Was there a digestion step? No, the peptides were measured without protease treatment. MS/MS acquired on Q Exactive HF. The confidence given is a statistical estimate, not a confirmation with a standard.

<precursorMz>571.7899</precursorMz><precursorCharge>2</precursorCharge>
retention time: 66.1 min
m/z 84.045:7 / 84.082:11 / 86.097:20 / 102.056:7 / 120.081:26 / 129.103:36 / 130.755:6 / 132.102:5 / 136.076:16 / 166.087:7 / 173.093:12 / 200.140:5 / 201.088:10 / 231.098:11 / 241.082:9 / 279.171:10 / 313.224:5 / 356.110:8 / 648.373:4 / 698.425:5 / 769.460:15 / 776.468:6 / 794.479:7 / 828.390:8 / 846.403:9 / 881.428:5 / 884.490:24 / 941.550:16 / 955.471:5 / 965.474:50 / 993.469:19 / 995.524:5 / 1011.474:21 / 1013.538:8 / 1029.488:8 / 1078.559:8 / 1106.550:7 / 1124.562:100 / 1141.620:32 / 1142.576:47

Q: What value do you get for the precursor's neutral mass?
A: Subtract 1.00728 from the m/z and multiply the result by 2: 1141.565 Da.

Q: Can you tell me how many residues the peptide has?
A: 9 amino acid residues.

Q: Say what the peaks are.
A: 132.102 = y1 +L, 279.171 = y2 +F, 698.425 = y5 +KKY, 769.460 = y6 +A, 884.490 = y7 +D, 1013.538 = y8 +E, 1011.474 = b8, 995.524 = y8-H2O, 241.082 = b2-H2O, 356.110 = b3-H2O, 846.403 = b7-H2O, 993.469 = b8-H2O, 102.056 = a1, 231.098 = a2, 1142.576 = parent, 84.045 = immonium E-H2O, 84.082 = immonium K-NH3, 86.097 = immonium L/I, 120.081 = immonium F, 136.076 = immonium Y

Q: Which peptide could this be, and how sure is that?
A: EEDAKKYFL
Certainty: 99%